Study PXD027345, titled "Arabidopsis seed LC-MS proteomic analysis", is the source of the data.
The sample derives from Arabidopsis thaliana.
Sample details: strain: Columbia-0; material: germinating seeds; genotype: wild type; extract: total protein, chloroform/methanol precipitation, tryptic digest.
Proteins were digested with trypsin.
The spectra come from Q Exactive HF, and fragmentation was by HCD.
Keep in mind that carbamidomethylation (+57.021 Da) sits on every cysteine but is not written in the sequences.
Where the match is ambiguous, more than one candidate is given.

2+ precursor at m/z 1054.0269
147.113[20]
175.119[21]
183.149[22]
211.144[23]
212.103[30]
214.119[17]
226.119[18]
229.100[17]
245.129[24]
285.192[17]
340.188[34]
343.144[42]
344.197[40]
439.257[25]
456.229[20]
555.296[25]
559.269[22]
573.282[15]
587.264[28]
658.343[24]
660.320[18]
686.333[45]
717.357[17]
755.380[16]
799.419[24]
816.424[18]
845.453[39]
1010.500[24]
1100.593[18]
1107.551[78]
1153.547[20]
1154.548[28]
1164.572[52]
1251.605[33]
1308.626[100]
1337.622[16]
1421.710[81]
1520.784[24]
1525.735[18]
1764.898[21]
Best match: MPNPFVIGSGPPGTNYTVMK, 0.99
Elemental formula: C95H147N23O27S2
Precursor mass error: +5.4 ppm
Matched intensity: 63%
Bonds covered: 10 of 19
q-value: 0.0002
Measured neutral mass: 2106.039 Da
Peaks accounted for:
147.113[20] "y1+"
175.119[21] "unassigned"
183.149[22] "unassigned"
211.144[23] "unassigned"
212.103[30] "internal PN"
214.119[17] "unassigned"
226.119[18] "unassigned"
229.100[17] "b2+"
245.129[24] "internal PF"
285.192[17] "unassigned"
340.188[34] "unassigned"
343.144[42] "b3+"
344.197[40] "internal PFV"
439.257[25] "unassigned"
456.229[20] "unassigned"
555.296[25] "internal PNPFV"
559.269[22] "a5+"
573.282[15] "unassigned"
587.264[28] "b5+"
658.343[24] "a6+"
660.320[18] "unassigned"
686.333[45] "b6+"
717.357[17] "unassigned"
755.380[16] "y6+"
799.419[24] "b7+"
816.424[18] "unassigned"
845.453[39] "unassigned"
1010.500[24] "y9+"
1100.593[18] "unassigned"
1107.551[78] "y10+"
1153.547[20] "unassigned"
1154.548[28] "unassigned"
1164.572[52] "y11+"
1251.605[33] "unassigned"
1308.626[100] "y13+"
1337.622[16] "unassigned"
1421.710[81] "y14+"
1520.784[24] "y15+"
1525.735[18] "unassigned"
1764.898[21] "y17+"